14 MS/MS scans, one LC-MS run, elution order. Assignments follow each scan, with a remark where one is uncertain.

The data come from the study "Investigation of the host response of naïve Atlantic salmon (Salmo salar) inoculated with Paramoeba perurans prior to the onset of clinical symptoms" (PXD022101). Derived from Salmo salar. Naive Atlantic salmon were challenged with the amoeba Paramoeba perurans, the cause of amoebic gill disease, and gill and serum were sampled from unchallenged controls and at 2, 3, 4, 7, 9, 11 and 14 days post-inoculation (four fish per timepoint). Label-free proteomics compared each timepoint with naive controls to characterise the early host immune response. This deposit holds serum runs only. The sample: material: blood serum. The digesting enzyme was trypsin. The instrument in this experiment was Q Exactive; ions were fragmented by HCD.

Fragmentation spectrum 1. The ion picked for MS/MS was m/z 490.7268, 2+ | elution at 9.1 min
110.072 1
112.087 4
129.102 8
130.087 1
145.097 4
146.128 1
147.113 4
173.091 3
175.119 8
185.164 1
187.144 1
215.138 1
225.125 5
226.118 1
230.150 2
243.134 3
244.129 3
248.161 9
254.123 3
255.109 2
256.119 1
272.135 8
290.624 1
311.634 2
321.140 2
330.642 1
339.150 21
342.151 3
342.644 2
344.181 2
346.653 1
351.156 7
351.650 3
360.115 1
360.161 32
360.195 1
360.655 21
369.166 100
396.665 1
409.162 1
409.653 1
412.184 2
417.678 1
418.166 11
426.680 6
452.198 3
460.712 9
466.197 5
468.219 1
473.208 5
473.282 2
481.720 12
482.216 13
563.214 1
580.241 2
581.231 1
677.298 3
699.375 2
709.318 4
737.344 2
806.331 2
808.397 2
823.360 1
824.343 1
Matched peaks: 175.119 = y_1, 360.195 = y_3, 473.282 = y_4, 699.375 = y_6, 426.680 = y_7^2, 346.653 = b_6^2, 806.331 = b_7, 272.135 = y_2-17, 417.678 = y_7-18^2, 418.166 = y_7-17^2, 481.720 = p-18^2, 482.216 = p-17^2, 112.087 = immonium R-17
Ranking:
1. KDPELANR + a calcium ion in place of two protons (+37.947 Da) (site open) | fair, 75%

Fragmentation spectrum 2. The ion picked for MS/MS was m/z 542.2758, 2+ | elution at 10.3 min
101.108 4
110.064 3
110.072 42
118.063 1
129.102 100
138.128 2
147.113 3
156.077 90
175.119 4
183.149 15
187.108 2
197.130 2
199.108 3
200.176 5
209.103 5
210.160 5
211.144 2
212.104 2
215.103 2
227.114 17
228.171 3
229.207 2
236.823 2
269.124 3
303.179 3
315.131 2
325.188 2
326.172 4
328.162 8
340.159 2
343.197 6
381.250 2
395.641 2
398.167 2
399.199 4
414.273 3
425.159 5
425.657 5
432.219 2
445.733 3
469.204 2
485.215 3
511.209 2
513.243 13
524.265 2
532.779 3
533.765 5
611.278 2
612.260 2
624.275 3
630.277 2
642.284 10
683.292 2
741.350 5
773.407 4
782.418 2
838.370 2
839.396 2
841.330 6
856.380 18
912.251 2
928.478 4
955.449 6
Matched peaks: 156.077 = y_1, 227.114 = y_2, 328.162 = y_3, 399.199 = y_4, 513.243 = y_6, 642.284 = y_7, 741.350 = y_8, 856.380 = y_9, 955.449 = y_10, 228.171 = b_2, 343.197 = b_3, 928.478 = b_10, 209.103 = y_2-18, 624.275 = y_7-18, 838.370 = y_9-18, 210.160 = b_2-18, 211.144 = b_2-17, 325.188 = b_3-18, 326.172 = b_3-17, 101.108 = a_1, 200.176 = a_2, 533.765 = p-17^2, 187.108 = VD-28 internal, 215.103 = VD internal, 315.131 = EGGA internal, 110.072 = immonium H
Ranking:
1. KVDVEGGATAH | firm, 99%
Share of listed intensity explained: 57%
Bonds covered: 9 of 10
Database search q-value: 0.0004
Source protein: Complement component C7 (CO7, B5X0R1)

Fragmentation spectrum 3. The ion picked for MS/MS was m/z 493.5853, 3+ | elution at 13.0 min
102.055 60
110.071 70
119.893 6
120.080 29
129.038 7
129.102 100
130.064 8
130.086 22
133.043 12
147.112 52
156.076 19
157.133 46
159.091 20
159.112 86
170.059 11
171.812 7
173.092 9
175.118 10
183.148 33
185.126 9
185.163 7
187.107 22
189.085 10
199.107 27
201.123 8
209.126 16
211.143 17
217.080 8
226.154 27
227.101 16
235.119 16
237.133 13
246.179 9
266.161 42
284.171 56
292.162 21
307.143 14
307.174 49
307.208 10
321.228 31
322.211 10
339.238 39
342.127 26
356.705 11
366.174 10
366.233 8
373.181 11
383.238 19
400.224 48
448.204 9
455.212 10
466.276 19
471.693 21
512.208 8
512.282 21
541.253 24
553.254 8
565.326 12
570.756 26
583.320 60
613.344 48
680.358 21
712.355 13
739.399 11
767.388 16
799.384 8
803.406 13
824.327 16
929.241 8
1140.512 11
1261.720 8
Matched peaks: 147.112 = y_1, 284.171 = y_2, 383.238 = y_3, 512.282 = y_4, 583.320 = y_5, 292.162 = y_5^2, 712.355 = y_6, 799.384 = y_7, 1140.512 = y_10, 570.756 = y_10^2, 226.154 = b_2, 339.238 = b_3, 565.326 = b_5, 680.358 = b_6, 767.388 = b_7, 129.102 = y_1-18, 130.086 = y_1-17, 266.161 = y_2-18, 209.126 = b_2-17, 321.228 = b_3-18, 322.211 = b_3-17, 739.399 = a_7, 342.127 = PED internal, 366.174 = EVH internal, 455.212 = LPED internal, 102.055 = immonium E, 110.071 = immonium H
Ranking:
1. KPLPEDSEAEVHK | firm, 99%
Share of listed intensity explained: 50%
Bonds covered: 10 of 12
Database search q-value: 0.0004
Source protein: Cystein proteinase inhibitor protein salarin (salarin, Q70SU8)

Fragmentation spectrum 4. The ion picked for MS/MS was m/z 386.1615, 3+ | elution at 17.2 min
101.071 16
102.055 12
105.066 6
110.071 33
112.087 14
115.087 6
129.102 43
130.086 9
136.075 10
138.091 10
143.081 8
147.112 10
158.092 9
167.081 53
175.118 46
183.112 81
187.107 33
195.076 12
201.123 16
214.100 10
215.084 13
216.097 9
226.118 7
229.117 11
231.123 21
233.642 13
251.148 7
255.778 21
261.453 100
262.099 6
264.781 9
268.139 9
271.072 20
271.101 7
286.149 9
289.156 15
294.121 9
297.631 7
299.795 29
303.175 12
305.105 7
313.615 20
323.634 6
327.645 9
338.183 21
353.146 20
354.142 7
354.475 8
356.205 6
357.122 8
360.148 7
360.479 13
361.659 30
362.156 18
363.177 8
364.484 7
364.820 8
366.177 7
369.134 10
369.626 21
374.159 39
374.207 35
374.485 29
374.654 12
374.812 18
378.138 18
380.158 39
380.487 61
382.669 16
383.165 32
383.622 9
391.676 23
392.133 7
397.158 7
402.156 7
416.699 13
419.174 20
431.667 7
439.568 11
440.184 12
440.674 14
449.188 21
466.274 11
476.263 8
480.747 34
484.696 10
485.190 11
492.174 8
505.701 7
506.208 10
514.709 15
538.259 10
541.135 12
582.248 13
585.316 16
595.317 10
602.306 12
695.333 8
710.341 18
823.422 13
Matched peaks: 175.118 = y_1, 303.175 = y_2, 374.207 = y_3, 271.101 = y_4^2, 327.645 = y_5^2, 391.676 = y_6^2, 261.453 = y_6^3, 449.188 = y_7^2, 299.795 = y_7^3, 514.709 = y_8^2, 158.092 = y_1-17, 286.149 = y_2-17, 356.205 = y_3-18, 262.099 = y_4-18^2, 382.669 = y_6-18^2, 383.165 = y_6-17^2, 440.184 = y_7-18^2, 440.674 = y_7-17^2, 505.701 = y_8-18^2, 357.122 = b_3-18, 101.071 = a_1, 380.158 = p-18^3, 380.487 = p-17^3, 112.087 = immonium R-17
Ranking:
1. QMDQLEAQR and a calcium ion in place of two protons (+37.947 Da), position not fixed by the fragments | good, 90%
Source protein: Fibrinogen alpha chain (LOC106578169, A0A1S3N9Y0)

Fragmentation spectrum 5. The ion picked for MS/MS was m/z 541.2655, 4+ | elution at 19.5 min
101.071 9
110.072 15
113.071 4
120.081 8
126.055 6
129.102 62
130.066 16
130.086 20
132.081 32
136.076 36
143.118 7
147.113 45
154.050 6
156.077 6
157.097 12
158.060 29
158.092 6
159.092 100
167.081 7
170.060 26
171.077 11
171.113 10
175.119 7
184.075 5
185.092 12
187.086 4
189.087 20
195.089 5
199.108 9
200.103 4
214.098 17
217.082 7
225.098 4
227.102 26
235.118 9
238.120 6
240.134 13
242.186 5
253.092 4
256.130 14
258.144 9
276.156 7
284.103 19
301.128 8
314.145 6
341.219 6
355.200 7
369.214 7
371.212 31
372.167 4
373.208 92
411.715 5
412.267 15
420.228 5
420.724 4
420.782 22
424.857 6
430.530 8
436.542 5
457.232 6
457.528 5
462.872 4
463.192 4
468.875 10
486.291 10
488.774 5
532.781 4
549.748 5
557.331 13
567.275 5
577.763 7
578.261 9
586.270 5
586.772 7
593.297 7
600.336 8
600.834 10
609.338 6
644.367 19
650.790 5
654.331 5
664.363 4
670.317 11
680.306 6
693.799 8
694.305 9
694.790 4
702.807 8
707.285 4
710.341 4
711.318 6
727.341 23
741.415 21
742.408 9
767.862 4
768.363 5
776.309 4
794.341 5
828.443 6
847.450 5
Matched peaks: 147.113 = y_1, 276.156 = y_2, 373.208 = y_3, 486.291 = y_4, 557.331 = y_5, 644.367 = y_6, 741.415 = y_7, 371.212 = y_7^2, 828.443 = y_8, 593.297 = y_11^2, 767.862 = y_14^2, 301.128 = b_2, 372.167 = b_3, 586.270 = b_10^2, 711.318 = b_12^2, 129.102 = y_1-18, 130.086 = y_1-17, 258.144 = y_2-18, 130.066 = y_2-17^2, 355.200 = y_3-18, 710.341 = y_13-18^2, 284.103 = b_2-17, 577.763 = b_10-17^2, 702.807 = b_12-17^2, 157.097 = SP-28 internal, 167.081 = SP-18 internal, 185.092 = SP internal, 195.089 = HG internal, 199.108 = PE-28 internal, 200.103 = AQ internal, 225.098 = HN(deam)-28 internal, 227.102 = PE internal, 235.118 = PH internal, 238.120 = PSA-18 internal, 253.092 = HN(deam) internal, 256.130 = PSA internal, 314.145 = NAQ internal, 369.214 = PSAL internal, 707.285 = PHN(deam)HGY internal, 101.071 = immonium Q, 110.072 = immonium H, 136.076 = immonium Y, 159.092 = immonium W, 578.261 = b_10-17^2 M+1, 586.772 = b_10^2 M+1, 768.363 = y_14^2 M+1
Ranking:
1. WNAQKPHN(deam)HGYSPSALPEK | fair, 80%
2. WNAQ(deam)KPHNHGYSPSALPEK | speculative, 10%
The peaks do not settle the modification site.
Source protein: Plasminogen (plg, A0A1S3S8H0)

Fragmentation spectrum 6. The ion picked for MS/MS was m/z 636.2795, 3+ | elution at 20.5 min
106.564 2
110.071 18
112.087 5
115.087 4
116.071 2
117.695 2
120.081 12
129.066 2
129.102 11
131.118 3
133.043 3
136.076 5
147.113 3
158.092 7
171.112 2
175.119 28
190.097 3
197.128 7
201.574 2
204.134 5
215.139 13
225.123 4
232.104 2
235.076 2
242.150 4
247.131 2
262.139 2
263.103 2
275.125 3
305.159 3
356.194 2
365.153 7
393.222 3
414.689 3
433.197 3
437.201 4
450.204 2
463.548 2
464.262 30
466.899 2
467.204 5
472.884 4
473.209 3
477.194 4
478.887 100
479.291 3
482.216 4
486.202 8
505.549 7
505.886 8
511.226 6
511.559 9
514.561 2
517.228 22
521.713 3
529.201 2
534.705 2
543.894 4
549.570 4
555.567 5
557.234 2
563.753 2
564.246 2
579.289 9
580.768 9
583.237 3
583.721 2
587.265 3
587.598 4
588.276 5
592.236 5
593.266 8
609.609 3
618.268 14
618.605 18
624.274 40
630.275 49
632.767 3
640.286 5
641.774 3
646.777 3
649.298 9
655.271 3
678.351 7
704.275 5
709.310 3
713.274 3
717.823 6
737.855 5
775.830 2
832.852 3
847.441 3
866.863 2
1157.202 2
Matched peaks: no assignments
Ranking: unidentified

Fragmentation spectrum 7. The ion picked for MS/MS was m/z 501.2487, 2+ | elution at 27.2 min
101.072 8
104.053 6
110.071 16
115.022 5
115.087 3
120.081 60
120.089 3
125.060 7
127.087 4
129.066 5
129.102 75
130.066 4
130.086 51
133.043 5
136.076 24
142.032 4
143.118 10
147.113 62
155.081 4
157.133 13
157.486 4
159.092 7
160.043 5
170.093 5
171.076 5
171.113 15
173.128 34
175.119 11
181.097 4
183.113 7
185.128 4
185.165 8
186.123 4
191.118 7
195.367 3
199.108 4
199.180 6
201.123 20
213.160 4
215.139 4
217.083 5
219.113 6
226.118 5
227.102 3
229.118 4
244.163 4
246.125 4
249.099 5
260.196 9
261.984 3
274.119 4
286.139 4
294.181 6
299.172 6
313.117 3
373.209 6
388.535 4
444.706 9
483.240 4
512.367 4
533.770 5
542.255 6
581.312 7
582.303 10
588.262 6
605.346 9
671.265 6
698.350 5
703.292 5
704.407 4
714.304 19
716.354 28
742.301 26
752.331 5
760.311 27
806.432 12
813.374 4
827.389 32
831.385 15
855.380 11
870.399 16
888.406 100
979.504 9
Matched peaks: 147.113 = y_1, 260.196 = y_2, 716.354 = y_6, 831.385 = y_7, 888.406 = y_8, 444.706 = y_8^2, 171.113 = b_2, 286.139 = b_3, 671.265 = b_6, 742.301 = b_7, 855.380 = b_8, 129.102 = y_1-18, 130.086 = y_1-17, 698.350 = y_6-18, 813.374 = y_7-18, 870.399 = y_8-18, 143.118 = a_2, 714.304 = a_7, 827.389 = a_8, 157.133 = AI-28 internal, 185.128 = AI internal, 191.118 = FA-28 internal, 219.113 = FA internal, 120.081 = immonium F
Ranking:
1. IGDSEFAIK plus a sodium ion in place of a proton (+21.982 Da), site not determined | good, 90%

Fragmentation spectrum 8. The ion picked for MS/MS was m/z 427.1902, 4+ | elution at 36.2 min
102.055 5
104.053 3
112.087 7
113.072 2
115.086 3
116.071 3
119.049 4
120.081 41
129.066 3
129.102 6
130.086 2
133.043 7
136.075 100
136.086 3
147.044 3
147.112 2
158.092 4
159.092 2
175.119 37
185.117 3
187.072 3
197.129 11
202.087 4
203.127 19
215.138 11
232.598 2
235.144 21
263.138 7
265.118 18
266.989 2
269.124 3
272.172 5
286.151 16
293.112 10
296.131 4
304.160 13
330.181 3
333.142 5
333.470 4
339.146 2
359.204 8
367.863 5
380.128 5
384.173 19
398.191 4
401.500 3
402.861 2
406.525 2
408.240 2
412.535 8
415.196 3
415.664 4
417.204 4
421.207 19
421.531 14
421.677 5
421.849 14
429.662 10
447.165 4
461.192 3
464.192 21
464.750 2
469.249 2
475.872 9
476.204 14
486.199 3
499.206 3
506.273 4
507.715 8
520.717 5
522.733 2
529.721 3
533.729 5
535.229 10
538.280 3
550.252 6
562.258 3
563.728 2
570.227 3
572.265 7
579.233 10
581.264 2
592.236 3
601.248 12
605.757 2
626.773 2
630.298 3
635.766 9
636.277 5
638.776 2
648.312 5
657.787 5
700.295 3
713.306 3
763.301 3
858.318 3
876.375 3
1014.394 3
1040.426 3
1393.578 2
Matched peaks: 175.119 = y_1, 304.160 = y_2, 464.192 = y_3, 232.598 = y_3^2, 535.229 = y_4, 648.312 = y_5, 601.248 = y_10^2, 657.787 = y_11^2, 263.138 = b_2, 858.318 = b_7, 158.092 = y_1-17, 286.151 = y_2-18, 447.165 = y_3-17, 630.298 = y_5-18, 563.728 = y_9-18^2, 592.236 = y_10-18^2, 713.306 = y_12-18^2, 1040.426 = b_9-18, 235.144 = a_2, 102.055 = immonium E, 112.087 = immonium R-17, 133.043 = immonium C(cam), 136.075 = immonium Y
Ranking:
1. VYEIGEEVTLAC(cam)ER + a calcium ion in place of two protons (+37.947 Da) (site open) | good, 90%
Source protein: Beta-2-glycoprotein 1 (LOC106585643, A0A1S3PIP9)

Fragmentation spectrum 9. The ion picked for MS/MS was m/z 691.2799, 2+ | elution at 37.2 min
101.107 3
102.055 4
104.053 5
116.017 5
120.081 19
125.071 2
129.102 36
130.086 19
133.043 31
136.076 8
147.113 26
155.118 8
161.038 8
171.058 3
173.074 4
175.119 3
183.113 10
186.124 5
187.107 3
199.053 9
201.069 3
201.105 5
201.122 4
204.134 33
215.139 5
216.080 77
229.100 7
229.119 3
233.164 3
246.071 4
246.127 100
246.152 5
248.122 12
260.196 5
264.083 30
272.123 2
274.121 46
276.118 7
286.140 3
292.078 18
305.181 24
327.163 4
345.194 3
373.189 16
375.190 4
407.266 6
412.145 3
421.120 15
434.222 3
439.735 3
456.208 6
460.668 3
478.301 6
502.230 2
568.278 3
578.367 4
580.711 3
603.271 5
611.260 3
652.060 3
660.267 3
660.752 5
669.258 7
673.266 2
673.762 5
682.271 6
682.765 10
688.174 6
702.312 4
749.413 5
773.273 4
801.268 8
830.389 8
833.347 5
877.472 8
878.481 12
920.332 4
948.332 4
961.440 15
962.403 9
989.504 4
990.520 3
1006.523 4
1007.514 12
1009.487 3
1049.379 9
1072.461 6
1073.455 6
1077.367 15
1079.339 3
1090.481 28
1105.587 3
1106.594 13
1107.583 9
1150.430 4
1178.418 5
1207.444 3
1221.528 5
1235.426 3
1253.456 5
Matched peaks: no assignments
Ranking: unidentified

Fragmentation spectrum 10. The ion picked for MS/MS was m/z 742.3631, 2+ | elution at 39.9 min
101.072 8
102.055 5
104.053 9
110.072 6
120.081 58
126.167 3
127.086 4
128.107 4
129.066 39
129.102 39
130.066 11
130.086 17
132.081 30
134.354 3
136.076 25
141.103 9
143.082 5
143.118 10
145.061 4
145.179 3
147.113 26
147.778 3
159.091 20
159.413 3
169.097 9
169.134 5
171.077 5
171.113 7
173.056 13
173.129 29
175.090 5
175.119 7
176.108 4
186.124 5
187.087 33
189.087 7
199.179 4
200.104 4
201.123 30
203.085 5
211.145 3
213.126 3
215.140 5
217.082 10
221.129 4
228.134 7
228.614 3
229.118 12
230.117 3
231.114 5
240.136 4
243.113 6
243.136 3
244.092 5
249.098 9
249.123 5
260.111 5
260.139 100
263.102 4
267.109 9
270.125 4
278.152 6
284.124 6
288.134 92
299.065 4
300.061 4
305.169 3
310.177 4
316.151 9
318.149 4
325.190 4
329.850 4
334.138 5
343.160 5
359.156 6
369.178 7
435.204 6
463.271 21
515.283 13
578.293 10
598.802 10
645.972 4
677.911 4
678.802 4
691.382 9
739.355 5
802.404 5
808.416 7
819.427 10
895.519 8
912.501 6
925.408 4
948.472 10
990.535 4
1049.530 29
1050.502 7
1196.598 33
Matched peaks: 147.113 = y_1, 278.152 = y_2, 463.271 = y_3, 578.293 = y_4, 691.382 = y_5, 819.427 = y_6, 948.472 = y_7, 1049.530 = y_8, 1196.598 = y_9, 598.802 = y_9^2, 288.134 = b_2, 435.204 = b_3, 129.102 = y_1-18, 130.086 = y_1-17, 802.404 = y_6-17, 270.125 = b_2-18, 260.139 = a_2, 201.123 = LD-28 internal, 221.129 = FT-28 internal, 229.118 = LD internal, 231.114 = FT-18 internal, 249.123 = FT internal, 359.156 = TEQ internal, 101.072 = immonium Q, 102.055 = immonium E, 104.053 = immonium M, 120.081 = immonium F, 159.091 = immonium W
Ranking:
1. TWFTEQLDK(cam)MK | fair, 75%

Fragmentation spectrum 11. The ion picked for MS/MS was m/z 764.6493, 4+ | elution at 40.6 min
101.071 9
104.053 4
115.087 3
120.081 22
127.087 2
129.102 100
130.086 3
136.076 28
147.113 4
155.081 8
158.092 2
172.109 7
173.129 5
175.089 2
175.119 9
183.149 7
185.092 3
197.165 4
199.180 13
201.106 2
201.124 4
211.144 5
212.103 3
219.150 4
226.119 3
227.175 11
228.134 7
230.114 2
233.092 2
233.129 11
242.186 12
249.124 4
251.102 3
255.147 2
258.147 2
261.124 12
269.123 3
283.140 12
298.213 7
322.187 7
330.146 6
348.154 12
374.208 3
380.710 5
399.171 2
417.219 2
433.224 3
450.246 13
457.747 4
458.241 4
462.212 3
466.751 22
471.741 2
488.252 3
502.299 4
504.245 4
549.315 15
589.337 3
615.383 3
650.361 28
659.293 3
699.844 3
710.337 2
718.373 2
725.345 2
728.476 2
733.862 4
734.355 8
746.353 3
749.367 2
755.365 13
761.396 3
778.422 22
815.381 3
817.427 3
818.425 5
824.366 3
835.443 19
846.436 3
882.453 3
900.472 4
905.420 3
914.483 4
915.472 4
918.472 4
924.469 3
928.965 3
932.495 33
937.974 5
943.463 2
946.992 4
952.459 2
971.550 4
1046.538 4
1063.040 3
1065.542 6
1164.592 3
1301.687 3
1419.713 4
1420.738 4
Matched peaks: 175.119 = y_1, 322.187 = y_2, 450.246 = y_3, 549.315 = y_4, 650.361 = y_5, 778.422 = y_6, 835.443 = y_7, 932.495 = y_8, 466.751 = y_8^2, 1046.538 = y_9, 882.453 = y_15^2, 242.186 = b_2, 502.299 = b_4, 589.337 = b_5, 817.427 = b_7, 918.472 = b_8, 1065.542 = b_9, 158.092 = y_1-17, 433.224 = y_3-17, 761.396 = y_6-17, 380.710 = y_6-18^2, 818.425 = y_7-17, 914.483 = y_8-18, 915.472 = y_8-17, 457.747 = y_8-18^2, 458.241 = y_8-17^2, 937.974 = y_16-17^2, 900.472 = b_8-18, 746.353 = b_13-17^2, 127.087 = PG-28 internal, 155.081 = PG internal, 173.129 = TV-28 internal, 183.149 = PI-28 internal, 185.092 = SP internal, 201.124 = TV internal, 211.144 = PI internal, 212.103 = NP internal, 228.134 = VQ internal, 230.114 = QT internal, 233.092 = YS-18 internal, 233.129 = PY-28 internal, 249.124 = TF internal, 251.102 = YS internal, 261.124 = PY internal, 269.123 = NPG internal, 283.140 = PGQ internal, 330.146 = PMT internal, 348.154 = PYS internal, 374.208 = PIY internal, 488.252 = PIYN internal, 101.071 = immonium Q, 104.053 = immonium M, 120.081 = immonium F, 136.076 = immonium Y
Ranking:
1. IKPYSPMTFVQTDKPIYNPGQTVQFR | firm, 99%
Share of listed intensity explained: 61%
Bonds covered: 16 of 25
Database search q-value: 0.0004
Source protein: Alpha-2-macroglobulin isoform X1 (LOC106612536, A0ABM3FAW8)

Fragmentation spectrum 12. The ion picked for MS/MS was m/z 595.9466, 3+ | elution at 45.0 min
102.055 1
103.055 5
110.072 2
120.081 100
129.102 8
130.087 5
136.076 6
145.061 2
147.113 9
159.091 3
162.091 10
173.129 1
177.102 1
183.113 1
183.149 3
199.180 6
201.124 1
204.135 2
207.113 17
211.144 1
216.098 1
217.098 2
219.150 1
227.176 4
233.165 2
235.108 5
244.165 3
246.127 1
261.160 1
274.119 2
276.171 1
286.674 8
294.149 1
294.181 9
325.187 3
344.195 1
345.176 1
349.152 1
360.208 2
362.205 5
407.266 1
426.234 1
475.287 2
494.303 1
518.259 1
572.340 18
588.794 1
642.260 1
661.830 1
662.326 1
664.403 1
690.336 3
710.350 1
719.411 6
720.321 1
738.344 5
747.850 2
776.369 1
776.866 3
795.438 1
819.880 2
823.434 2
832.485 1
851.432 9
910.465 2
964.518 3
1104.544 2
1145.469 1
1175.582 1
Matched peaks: 147.113 = y_1, 294.181 = y_2, 407.266 = y_3, 204.135 = y_3^2, 494.303 = y_4, 664.403 = y_6, 795.438 = y_7, 910.465 = y_8, 1104.544 = y_10, 1175.582 = y_11, 661.830 = y_12^2, 690.336 = y_13^2, 747.850 = y_14^2, 776.369 = y_15^2, 819.880 = y_16^2, 235.108 = b_2, 129.102 = y_1-18, 130.087 = y_1-17, 276.171 = y_2-18, 217.098 = b_2-18, 274.119 = b_3-18, 207.113 = a_2, 145.061 = SG internal, 173.129 = LS-28 internal, 183.113 = LS-18 internal, 201.124 = LS internal, 233.165 = IF-28 internal, 261.160 = IF internal, 110.072 = immonium H, 120.081 = immonium F, 662.326 = y_12^2 M+1, 776.866 = y_15^2 M+1
Ranking:
1. FSGN(deam)GFAGHDMGLSIFK | firm, 98%
Share of listed intensity explained: 61%
Bonds covered: 14 of 16
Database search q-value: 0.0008
Source protein: Complement C1q-like protein 2 (LOC106609001, A0A1S3SEM2)

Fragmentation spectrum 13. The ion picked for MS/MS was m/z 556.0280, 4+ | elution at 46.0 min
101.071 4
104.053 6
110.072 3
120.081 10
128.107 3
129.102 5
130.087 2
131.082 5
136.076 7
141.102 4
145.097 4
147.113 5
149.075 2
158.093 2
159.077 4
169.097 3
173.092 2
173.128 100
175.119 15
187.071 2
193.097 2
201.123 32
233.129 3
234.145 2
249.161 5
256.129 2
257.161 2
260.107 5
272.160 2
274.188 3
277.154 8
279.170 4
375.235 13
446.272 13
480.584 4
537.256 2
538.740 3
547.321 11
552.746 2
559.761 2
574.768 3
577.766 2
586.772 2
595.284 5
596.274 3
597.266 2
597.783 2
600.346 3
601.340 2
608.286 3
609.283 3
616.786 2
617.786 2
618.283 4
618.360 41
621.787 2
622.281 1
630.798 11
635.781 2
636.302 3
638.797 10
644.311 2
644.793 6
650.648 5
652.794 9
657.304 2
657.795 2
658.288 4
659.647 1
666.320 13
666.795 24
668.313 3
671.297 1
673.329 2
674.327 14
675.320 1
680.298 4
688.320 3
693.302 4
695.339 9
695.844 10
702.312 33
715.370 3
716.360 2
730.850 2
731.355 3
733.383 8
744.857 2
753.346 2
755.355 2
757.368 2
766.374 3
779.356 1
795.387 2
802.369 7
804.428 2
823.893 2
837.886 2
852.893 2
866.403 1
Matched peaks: no assignments
Ranking: none found

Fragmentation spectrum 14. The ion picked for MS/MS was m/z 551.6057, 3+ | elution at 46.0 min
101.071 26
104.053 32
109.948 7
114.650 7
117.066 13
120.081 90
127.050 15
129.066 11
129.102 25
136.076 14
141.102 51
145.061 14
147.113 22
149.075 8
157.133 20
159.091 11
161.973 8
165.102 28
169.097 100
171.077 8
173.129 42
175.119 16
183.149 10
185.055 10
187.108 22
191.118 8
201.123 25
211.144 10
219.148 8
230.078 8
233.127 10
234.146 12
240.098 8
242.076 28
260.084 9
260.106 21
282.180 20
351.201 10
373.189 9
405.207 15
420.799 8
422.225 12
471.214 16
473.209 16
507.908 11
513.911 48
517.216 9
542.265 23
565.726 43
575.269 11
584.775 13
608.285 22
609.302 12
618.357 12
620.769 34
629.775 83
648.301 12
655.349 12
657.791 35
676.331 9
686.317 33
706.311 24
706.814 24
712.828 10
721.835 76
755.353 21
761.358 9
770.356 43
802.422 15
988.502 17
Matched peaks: 147.113 = y_1, 351.201 = y_3, 608.285 = y_5, 629.775 = y_11^2, 686.317 = y_12^2, 721.835 = y_13^2, 770.356 = y_14^2, 513.911 = y_14^3, 211.144 = b_2, 282.180 = b_3, 129.102 = y_1-18, 187.108 = y_2-17, 620.769 = y_11-18^2, 712.828 = y_13-18^2, 761.358 = y_14-18^2, 183.149 = a_2, 120.081 = immonium F
Ranking:
1. LPAIPSEISVPC(cam)FGK, carrying a calcium ion in place of two protons (+37.947 Da) at an undetermined site | good, 90%